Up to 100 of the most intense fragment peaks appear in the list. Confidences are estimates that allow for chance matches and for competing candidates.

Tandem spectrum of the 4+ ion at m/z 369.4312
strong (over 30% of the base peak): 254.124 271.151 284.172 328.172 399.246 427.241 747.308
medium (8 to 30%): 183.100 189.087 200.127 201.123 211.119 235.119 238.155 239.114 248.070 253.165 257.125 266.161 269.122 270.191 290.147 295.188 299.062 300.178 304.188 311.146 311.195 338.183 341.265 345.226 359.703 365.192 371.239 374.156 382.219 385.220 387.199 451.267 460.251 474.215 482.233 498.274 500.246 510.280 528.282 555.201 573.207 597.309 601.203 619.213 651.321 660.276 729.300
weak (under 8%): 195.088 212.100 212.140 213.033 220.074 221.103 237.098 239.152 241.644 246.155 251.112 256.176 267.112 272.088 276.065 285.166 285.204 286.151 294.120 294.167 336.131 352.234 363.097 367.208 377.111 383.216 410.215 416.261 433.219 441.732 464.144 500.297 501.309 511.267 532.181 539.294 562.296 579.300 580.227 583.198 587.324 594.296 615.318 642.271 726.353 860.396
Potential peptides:
#1 NRGVTSISC[Carbamidomethyl]DTHK [confident, 99%]
Mods: carbamidomethylation on C9
Chemical formula: C58H99N21O22S
Mass error: -2.5 ppm
Bond coverage: 10 of 12
Protein: sphinganine-1-phosphate aldolase (LMXM_29_2350, E9B108)
Protein positions: 317-329
Species: Leishmania mexicana
Neutral mass: 1473.696 Da
Order taken from the database: N1-R2, H12-K13
Peak annotations: 284.172 -> y2, 385.220 -> y3, 500.246 -> y4, 660.276 -> y5, 747.308 -> y6, 374.156 -> y6^2, 860.396 -> y7, 474.215 -> y8^2, 271.151 -> b2, 328.172 -> b3, 427.241 -> b4, 615.318 -> b6, 266.161 -> y2-H2O, 367.208 -> y3-H2O, 482.233 -> y4-H2O, 642.271 -> y5-H2O, 729.300 -> y6-H2O, 254.124 -> b2-NH3, 311.146 -> b3-NH3, 410.215 -> b4-NH3, 510.280 -> b5-H2O, 511.267 -> b5-NH3, 597.309 -> b6-H2O, 300.178 -> a3, 399.246 -> a4, 587.324 -> a6, 189.087 -> internal TS, 201.123 -> internal VT, 211.119 -> internal TH-CO, 220.074 -> internal SC[Carbamidomethyl]-CO, 221.103 -> internal TH-H2O, 239.114 -> internal TH, 248.070 -> internal SC[Carbamidomethyl], 276.065 -> internal C[Carbamidomethyl]D, 363.097 -> internal SC[Carbamidomethyl]D, 377.111 -> internal C[Carbamidomethyl]DT, 464.144 -> internal SC[Carbamidomethyl]DT

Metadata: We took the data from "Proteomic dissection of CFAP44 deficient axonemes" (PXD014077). Organism: Leishmania mexicana MHOM/GT/2001/U1103. Recorded for this sample: strain: MHOM/GT/2001/U1103 Cas9 T7; material: flagellar skeletons (axonemes) of promastigotes; genotype: parental (Cas9 T7); extract: detergent- and salt-insoluble flagellar skeleton fraction. The proteins underwent trypsin digestion. Mass spectrometer: Q Exactive. Fragmentation method: HCD.